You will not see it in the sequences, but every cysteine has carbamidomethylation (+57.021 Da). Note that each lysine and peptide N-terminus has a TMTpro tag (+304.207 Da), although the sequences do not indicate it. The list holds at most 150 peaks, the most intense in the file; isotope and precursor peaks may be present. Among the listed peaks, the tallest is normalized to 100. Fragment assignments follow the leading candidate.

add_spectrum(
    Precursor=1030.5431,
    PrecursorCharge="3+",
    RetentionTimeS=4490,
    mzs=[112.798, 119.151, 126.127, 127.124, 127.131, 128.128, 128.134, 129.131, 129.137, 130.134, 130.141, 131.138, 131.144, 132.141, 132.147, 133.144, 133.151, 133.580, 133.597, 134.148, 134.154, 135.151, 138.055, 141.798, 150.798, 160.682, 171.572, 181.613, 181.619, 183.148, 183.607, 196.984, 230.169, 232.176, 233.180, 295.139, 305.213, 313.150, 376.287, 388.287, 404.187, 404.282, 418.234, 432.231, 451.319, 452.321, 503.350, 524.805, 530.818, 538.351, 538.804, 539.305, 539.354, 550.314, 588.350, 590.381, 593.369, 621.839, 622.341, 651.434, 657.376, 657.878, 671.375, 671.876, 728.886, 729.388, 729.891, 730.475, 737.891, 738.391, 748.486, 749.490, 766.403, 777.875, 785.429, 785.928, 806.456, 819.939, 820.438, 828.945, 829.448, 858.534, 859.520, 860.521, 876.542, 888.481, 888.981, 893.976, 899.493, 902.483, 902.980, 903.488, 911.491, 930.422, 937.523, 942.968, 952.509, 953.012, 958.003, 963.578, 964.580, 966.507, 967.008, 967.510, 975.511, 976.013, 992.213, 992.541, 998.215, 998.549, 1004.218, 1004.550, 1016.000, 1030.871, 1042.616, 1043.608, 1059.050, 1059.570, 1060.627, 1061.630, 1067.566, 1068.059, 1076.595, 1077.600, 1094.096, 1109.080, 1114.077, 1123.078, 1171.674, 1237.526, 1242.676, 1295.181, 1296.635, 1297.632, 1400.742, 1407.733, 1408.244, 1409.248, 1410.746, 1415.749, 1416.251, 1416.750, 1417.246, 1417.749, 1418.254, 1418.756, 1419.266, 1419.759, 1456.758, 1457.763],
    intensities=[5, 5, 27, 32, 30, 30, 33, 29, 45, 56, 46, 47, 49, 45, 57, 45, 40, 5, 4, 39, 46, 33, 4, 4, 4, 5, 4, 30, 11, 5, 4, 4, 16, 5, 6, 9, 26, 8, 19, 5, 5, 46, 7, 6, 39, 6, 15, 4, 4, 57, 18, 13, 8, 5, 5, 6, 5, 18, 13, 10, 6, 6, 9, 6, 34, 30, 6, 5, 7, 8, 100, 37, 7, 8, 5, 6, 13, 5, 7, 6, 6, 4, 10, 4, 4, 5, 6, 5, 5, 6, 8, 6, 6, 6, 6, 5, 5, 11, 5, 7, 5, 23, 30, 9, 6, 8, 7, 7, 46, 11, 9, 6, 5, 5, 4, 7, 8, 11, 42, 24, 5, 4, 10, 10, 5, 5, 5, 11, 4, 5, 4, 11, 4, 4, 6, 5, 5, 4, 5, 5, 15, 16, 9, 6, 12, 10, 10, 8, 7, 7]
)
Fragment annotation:
y1 +K	451.32
y2 +S	538.35
y3 +L	651.43
y4 +P	748.49
y5 +Q	876.54
y6 +S	963.58
y7 +P	1060.63
y7^2+	530.82
y17^2+	1114.08
b1 +V	404.28
b2 +V	503.35
b3 +S	590.38
b5 +SE	806.46
b8 +GGR	1076.60
b8^2+	538.80
b12^2+	777.88
y4-18	730.48
y5-18	858.53
y5-17	859.52
y7-18	1042.62
y7-17	1043.61
b7-18	902.48
b8-17	1059.57
b10-98	1242.68
b10-98^2+	621.84
b11-98^2+	671.38
b12-98	1456.76
b12-98^2+	728.89
b13-98^2+	785.43
b14-98^2+	828.95
b16-98^2+	966.51
a1	376.29
internal QPS-18	295.14
internal QPS	313.15
cleaved tag	305.21
tag reporter	126.13
tag reporter	127.12
tag reporter	127.13
tag reporter	128.13
tag reporter	128.13
tag reporter	129.13
tag reporter	129.14
tag reporter	130.13
tag reporter	130.14
tag reporter	131.14
tag reporter	131.14
tag reporter	132.14
tag reporter	132.15
tag reporter	133.14
tag reporter	133.15
tag reporter	134.15
tag reporter	134.15
tag reporter	135.15
y1 iso1	452.32
b8^2+ iso1	539.31
y2 iso1	539.35
b10-98^2+ iso1	622.34
b11-98^2+ iso1	671.88
b12-98^2+ iso1	729.39
b12-98^2+ iso2	729.89
y4 iso1	749.49
b13-98^2+ iso1	785.93
b14-98^2+ iso1	829.45
y5-17 iso1	860.52
b7-18 iso1	903.49
y6 iso1	964.58
b16-98^2+ iso1	967.01
b16-98^2+ iso2	967.51
y7 iso1	1061.63
b8 iso1	1077.60
b12-98 iso1	1457.76
Best candidate: VVSSEGGRPS(ph)VDLSFQPSQPLSK (secure, 99%)
Mods: phosphorylation on S10 | Calculated monoisotopic mass: 3088.6091 Da | Intensity explained: 73% | Cleavages seen: 14 of 22 | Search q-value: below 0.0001 | Source protein: Tuberin (TSC2, P49815) | Species: Homo sapiens | Neutral mass: 3088.607 Da

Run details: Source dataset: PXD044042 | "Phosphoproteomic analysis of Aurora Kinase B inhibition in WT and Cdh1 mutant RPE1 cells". The sample analysed here came from Homo sapiens. Proteins were digested with trypsin. The instrument in this experiment was Orbitrap Eclipse; ions were fragmented by HCD.